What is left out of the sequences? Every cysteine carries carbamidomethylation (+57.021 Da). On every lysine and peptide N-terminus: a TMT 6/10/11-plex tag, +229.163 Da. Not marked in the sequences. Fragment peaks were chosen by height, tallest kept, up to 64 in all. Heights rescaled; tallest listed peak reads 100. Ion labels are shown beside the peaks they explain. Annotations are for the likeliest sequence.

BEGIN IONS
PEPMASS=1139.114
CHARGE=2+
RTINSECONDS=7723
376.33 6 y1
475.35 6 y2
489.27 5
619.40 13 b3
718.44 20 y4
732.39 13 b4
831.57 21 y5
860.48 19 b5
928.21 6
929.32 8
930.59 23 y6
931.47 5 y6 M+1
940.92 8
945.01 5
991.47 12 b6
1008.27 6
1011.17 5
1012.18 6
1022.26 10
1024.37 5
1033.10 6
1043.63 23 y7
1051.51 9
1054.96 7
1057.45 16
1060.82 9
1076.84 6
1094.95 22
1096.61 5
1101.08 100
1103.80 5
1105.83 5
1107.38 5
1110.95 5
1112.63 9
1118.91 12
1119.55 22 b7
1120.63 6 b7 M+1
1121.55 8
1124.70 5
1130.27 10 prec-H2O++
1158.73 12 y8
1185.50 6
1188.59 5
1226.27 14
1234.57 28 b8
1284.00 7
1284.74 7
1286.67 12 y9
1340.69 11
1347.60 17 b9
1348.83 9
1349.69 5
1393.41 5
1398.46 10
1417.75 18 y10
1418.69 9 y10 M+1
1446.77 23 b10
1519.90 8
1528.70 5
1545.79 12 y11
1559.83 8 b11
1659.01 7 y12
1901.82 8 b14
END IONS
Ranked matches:
- EEMLQMQDIVLNEVK, probability 99%
Mods: only the fixed ones | Explained intensity: 47% | Cleavages seen: 11 of 14 | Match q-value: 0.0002 | Source protein: DNA polymerase beta (POLB, P06746) | Residues: 153-167 | Taxon: Homo sapiens | Neutral mass: 2276.213 Da | Stretches of unproven order: E1-M3, N12-E13

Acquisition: The sample was prepared from Homo sapiens. Conditions of this sample: fraction: 2. The sample was digested using trypsin. Setup: Orbitrap Fusion Lumos, CID. Fragments were measured at unit resolution, so match them within 0.5 m/z.